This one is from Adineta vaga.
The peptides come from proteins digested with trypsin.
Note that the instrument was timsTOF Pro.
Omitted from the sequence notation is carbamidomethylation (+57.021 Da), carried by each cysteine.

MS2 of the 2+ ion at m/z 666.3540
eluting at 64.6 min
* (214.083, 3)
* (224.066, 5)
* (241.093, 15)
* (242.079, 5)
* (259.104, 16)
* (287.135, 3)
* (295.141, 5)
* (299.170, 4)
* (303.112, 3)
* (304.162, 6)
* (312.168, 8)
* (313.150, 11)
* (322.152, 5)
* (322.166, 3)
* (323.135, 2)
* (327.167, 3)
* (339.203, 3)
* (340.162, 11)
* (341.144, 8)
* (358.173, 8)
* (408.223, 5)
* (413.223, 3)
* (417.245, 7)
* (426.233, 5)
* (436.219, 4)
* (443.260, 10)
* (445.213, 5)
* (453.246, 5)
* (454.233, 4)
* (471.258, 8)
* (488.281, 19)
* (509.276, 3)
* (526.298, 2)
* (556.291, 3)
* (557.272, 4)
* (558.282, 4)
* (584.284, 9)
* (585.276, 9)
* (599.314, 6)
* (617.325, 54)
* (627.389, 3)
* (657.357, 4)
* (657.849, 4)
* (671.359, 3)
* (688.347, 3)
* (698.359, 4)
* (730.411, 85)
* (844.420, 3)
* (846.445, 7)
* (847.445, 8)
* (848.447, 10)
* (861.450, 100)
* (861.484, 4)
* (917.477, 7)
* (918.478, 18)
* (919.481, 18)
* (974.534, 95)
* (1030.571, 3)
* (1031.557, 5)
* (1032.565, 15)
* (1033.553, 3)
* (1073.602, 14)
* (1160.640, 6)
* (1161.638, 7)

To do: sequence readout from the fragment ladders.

With a charge of 2+, the precursor at m/z 666.3540 amounts to 1330.693 Da as a neutral molecule.

y series, read from the C-terminus, beginning at water plus a proton (19.018):
y2 304.162: +285.144 = possibly E + R, or V + W (order not shown)
y3 417.245: +113.083 = L/I
y4 488.281: +71.036 = A
y5 617.325: +129.044 = E
y6 730.411: +113.086 = L/I
y7 861.450: +131.039 = M
y8 974.534: +113.084 = L/I
y9 1073.602: +99.068 = V
y10 1160.640: +87.038 = S
From the final y ion to the whole peptide (MH+): 171.06 = possibly G + N (order not shown)

b ions in order from the N-terminus, measured from a proton (1.007):
b 259.104: +258.097 = a mass that would fit E + E
b 358.173: +99.069 = V
b 471.258: +113.085 = L/I
b 844.420: +373.162 = an unresolved gap

Together the steps give <171.06>SVLMLEAL<285.144>, with each open stretch written as its mass. Leu and Ile weigh the same, so both are written L.

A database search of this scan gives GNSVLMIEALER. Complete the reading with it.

171.06 Da is GN, whose residues add up to 171.064.
285.144 Da is ER, whose residues add up to 285.144.
Its calculated mass is 1330.691 Da, and the precursor gives 1330.693.

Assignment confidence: 0.99
Peak identities:
b3-H2O 241.093
b3-NH3 242.079
b3 259.104
y2-NH3 287.135
y2 304.162
b4-H2O 340.162
b4-NH3 341.144
b4 358.173
y3 417.245
a5 443.260
int MIEA 445.213
b5-H2O 453.246
b5-NH3 454.233
b5 471.258
y4 488.281
b6-H2O 584.284
b6-NH3 585.276
y5-H2O 599.314
y5 617.325
b7-NH3 698.359
y6 730.411
b8 844.420
y7 861.450
y8 974.534
y9 1073.602
y10 1160.640
y10 13C 1161.638